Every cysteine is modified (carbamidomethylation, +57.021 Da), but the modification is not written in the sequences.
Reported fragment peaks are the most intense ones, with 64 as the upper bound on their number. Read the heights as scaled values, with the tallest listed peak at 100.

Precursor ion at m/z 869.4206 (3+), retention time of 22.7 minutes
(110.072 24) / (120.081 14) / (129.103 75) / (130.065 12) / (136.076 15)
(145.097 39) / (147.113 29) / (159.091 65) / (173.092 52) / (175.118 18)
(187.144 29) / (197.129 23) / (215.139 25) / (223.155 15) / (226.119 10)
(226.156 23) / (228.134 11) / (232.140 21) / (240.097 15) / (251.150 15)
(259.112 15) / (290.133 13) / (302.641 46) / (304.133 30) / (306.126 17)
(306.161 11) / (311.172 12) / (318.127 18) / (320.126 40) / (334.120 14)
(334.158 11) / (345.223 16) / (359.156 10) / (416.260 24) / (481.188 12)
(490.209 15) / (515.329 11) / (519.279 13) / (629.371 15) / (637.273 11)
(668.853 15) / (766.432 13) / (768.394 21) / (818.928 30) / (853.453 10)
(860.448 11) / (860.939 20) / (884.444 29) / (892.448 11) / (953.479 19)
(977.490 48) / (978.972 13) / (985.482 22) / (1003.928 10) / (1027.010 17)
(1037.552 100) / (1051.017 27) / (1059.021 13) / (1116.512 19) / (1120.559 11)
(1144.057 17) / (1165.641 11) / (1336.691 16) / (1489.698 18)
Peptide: TAMWFWM[Oxidation]TAQGNKPSSHNVALGR (80%) / TAM[Oxidation]WFWMTAQGNKPSSHNVALGR (15%)
Observed mass: 2605.240 Da
Fragment matches, taking the likeliest candidate:
(110.072 24) "imm(H)" / (120.081 14) "imm(F)" / (129.103 75) "none" / (130.065 12) "none" / (136.076 15) "none"
(145.097 39) "a2" / (147.113 29) "none" / (159.091 65) "imm(W)" / (173.092 52) "b2" / (175.118 18) "y1"
(187.144 29) "none" / (197.129 23) "none" / (215.139 25) "none" / (223.155 15) "none" / (226.119 10) "none"
(226.156 23) "KP internal" / (228.134 11) "none" / (232.140 21) "y2" / (240.097 15) "none" / (251.150 15) "none"
(259.112 15) "none" / (290.133 13) "MW-CO internal" / (302.641 46) "none" / (304.133 30) "b3" / (306.126 17) "WM[Oxidation]-CO internal"
(306.161 11) "none" / (311.172 12) "none" / (318.127 18) "MW internal" / (320.126 40) "M[Oxidation]TA internal" / (334.120 14) "WM[Oxidation] internal"
(334.158 11) "none" / (345.223 16) "y3" / (359.156 10) "none" / (416.260 24) "y4" / (481.188 12) "FWM[Oxidation] internal"
(490.209 15) "b4" / (515.329 11) "y5" / (519.279 13) "y10(2+)" / (629.371 15) "y6" / (637.273 11) "b5"
(668.853 15) "y13(2+)" / (766.432 13) "y7" / (768.394 21) "y15(2+)" / (818.928 30) "y16(2+)" / (853.453 10) "y8"
(860.448 11) "y17-CH4SO(2+)" / (860.939 20) "none" / (884.444 29) "none" / (892.448 11) "y17(2+)" / (953.479 19) "y18-CH4SO(2+)"
(977.490 48) "none" / (978.972 13) "none" / (985.482 22) "y18(2+)" / (1003.928 10) "none" / (1027.010 17) "none"
(1037.552 100) "y10" / (1051.017 27) "none" / (1059.021 13) "y19(2+)" / (1116.512 19) "none" / (1120.559 11) "none"
(1144.057 17) "none" / (1165.641 11) "y11" / (1336.691 16) "y13" / (1489.698 18) "none"

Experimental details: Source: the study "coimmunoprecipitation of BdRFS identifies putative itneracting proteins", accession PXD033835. Material from Brachypodium distachyon was analysed. The sample: material: leaf; health: healthy; extract: co-immunoprecipitation eluate, in-gel trypsin digest. Digestion of the proteins employed trypsin. MS instrument: Q Exactive HF | fragmentation: HCD.